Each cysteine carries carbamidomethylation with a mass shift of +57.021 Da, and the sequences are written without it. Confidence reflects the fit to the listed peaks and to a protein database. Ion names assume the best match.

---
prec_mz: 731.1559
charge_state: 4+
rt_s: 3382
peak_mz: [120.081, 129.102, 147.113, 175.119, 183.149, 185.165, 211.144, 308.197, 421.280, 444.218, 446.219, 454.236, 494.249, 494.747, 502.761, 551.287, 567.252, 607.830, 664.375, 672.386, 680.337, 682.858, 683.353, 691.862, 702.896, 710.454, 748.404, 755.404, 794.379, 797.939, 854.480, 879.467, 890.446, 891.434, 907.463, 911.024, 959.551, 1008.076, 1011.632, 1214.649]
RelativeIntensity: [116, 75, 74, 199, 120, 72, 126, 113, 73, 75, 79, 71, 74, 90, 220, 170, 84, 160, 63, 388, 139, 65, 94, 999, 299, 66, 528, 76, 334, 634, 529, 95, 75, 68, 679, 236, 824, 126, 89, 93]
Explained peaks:
y12++: 691.862
y17++: 959.551
b8: 907.463
y14++: 797.939
y15++: 854.480
y13++: 748.404
y18+++: 672.386
b7: 794.379
y16++: 911.024
b9++: 502.761
y1: 175.119
b10++: 551.287
b11++: 607.830
b6: 680.337
internal LP: 211.144
y18++: 1008.076
internal LP-CO: 183.149
internal LPP: 308.197
a8: 879.467
y12-NH3++: 683.353
b11: 1214.649
b9-NH3++ isotope: 494.747
b5: 567.252
y7: 755.404
y4: 444.218
b9-NH3++: 494.249
internal LPPL: 421.280
b8++: 454.236
y12-H2O++: 682.858
b12++: 664.375
Peptide matches:
- DSLNHLNLPPLLVLPTRWSPTLGPDR | 0.99
PTMs: none
Theoretical neutral mass: 2920.5923 Da
Bond coverage: 13 of 25

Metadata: Conditions of this sample: run type: standard. Precursors were fragmented using HCD. Sample: chemically synthesised peptides.